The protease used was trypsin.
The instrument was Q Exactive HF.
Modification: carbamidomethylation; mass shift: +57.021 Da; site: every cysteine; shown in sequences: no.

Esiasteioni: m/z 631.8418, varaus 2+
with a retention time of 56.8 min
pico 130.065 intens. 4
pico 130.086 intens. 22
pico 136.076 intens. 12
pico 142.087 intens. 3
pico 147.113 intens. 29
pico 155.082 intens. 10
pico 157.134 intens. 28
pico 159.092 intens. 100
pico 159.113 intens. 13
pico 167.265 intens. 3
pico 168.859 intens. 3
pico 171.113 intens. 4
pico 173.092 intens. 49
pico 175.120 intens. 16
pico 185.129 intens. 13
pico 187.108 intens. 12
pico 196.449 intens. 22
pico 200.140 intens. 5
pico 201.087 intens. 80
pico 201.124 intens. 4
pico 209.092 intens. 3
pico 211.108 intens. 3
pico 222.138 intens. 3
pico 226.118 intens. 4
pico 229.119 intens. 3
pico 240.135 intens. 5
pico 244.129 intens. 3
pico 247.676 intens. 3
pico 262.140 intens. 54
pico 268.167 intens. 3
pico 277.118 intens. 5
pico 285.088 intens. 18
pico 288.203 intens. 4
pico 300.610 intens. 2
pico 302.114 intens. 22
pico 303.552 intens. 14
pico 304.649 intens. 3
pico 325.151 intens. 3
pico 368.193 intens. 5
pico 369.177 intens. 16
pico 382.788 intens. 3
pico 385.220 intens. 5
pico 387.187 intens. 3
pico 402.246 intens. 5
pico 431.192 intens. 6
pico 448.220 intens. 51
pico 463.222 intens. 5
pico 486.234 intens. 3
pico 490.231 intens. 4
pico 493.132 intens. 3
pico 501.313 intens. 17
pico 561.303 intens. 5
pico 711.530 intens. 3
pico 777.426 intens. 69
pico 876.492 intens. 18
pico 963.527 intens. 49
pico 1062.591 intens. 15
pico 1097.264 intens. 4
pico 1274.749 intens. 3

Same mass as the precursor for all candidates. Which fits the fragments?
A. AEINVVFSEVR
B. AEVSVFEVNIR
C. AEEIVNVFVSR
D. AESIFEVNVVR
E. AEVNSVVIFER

Chosen: B (AEVSVFEVNIR). Matching b and y ions: 3 for A, 10 for B, 3 for C, 3 for D and 4 for E.

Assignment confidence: 99%
Annotation: a2+ 173.092; y1+ 175.120; b2+ 201.087; y2+ 288.203; b4-H2O+ 369.177; y3-NH3+ 385.220; b4+ 387.187; y3+ 402.246; internal SVFE 463.222; internal FEVN 490.231; y4+ 501.313; y6+ 777.426; y7+ 876.492; y8+ 963.527; y9+ 1062.591